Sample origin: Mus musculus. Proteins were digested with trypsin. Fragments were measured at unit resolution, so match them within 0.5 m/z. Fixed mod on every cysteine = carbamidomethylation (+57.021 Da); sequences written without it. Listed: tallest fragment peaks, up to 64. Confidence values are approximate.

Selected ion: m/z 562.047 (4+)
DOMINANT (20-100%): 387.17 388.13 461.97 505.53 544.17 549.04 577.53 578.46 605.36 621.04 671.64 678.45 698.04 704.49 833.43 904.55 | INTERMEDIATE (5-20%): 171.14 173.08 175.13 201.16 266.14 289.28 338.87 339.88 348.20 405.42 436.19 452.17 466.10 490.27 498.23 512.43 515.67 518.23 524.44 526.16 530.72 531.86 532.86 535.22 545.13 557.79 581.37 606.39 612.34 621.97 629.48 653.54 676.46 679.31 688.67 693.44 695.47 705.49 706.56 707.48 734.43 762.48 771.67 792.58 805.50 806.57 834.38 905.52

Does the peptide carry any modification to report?
No, there is none to report.

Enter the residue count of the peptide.
21 residues.

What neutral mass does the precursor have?
2244.159 Da; that is (m/z − 1.00728) times 4.

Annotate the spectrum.
| m/z | ion |
|---|---|
| 175.13 | y1 +R |
| 695.47 | y6 |
| 461.97 | y8++ +LN |
| 505.53 | y9++ +S |
| 549.04 | y10++ +S |
| 577.53 | y11++ +G |
| 621.04 | y12++ +S |
| 671.64 | y13++ +T |
| 771.67 | y15++ +EA |
| 605.36 | b5 |
| 704.49 | b6 +V |
| 833.43 | b7 +E |
| 904.55 | b8 +A |
| 524.44 | y4-NH3 |
| 557.79 | p-H2O++++ |
| 606.39 | b5 iso1 |
| 705.49 | b6 iso1 |
| 834.38 | b7 iso1 |
| 905.52 | b8 iso1 |

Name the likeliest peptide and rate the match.
ADRYVVEATSGSSLNPGLRPR (very high)